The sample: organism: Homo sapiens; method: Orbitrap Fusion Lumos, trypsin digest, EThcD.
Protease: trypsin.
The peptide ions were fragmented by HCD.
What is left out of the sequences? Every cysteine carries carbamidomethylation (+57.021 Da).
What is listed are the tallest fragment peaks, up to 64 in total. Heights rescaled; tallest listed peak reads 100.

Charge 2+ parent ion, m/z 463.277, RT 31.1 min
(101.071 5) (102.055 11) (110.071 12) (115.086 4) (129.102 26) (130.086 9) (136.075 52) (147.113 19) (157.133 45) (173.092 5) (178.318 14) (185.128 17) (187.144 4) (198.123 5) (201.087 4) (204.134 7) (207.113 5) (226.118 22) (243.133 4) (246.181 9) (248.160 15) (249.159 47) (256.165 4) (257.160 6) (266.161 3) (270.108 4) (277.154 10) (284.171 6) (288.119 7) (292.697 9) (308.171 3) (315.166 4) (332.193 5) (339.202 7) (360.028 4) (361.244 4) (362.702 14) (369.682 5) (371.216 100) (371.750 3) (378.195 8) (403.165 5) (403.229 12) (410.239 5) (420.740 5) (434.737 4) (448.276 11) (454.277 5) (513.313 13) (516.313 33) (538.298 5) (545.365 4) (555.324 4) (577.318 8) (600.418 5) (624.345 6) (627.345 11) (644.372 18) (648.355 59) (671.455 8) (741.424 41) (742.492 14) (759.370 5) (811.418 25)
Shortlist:
- ALPQLAQGK - 99%
Modified residues: none
Calculated monoisotopic mass: 924.5393 Da
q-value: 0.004
Measured neutral mass: 924.539 Da
Cleavage: one end was not made by the enzyme
Peak identities:
(101.071 5)(immonium Q) (102.055 11)(?) (110.071 12)(?) (115.086 4)(?) (129.102 26)(y1-H2O+) (130.086 9)(y1-NH3+) (136.075 52)(?) (147.113 19)(y1+) (157.133 45)(a2+) (173.092 5)(?) (178.318 14)(?) (185.128 17)(b2+) (187.144 4)(?) (198.123 5)(int PQ-CO) (201.087 4)(?) (204.134 7)(y2+) (207.113 5)(?) (226.118 22)(int PQ) (243.133 4)(?) (246.181 9)(?) (248.160 15)(?) (249.159 47)(?) (256.165 4)(?) (257.160 6)(?) (266.161 3)(?) (270.108 4)(?) (277.154 10)(?) (284.171 6)(?) (288.119 7)(?) (292.697 9)(?) (308.171 3)(?) (315.166 4)(y3-NH3+) (332.193 5)(y3+) (339.202 7)(int LPQ) (360.028 4)(?) (361.244 4)(?) (362.702 14)(y7-NH3++) (369.682 5)(?) (371.216 100)(y7++) (371.750 3)(?) (378.195 8)(?) (403.165 5)(?) (403.229 12)(y4+) (410.239 5)(b4+) (420.740 5)(?) (434.737 4)(?) (448.276 11)(?) (454.277 5)(?) (513.313 13)(?) (516.313 33)(y5+) (538.298 5)(int PQLAQ) (545.365 4)(?) (555.324 4)(?) (577.318 8)(?) (600.418 5)(?) (624.345 6)(?) (627.345 11)(y6-NH3+) (644.372 18)(y6+) (648.355 59)(?) (671.455 8)(?) (741.424 41)(y7+) (742.492 14)(?) (759.370 5)(?) (811.418 25)(?)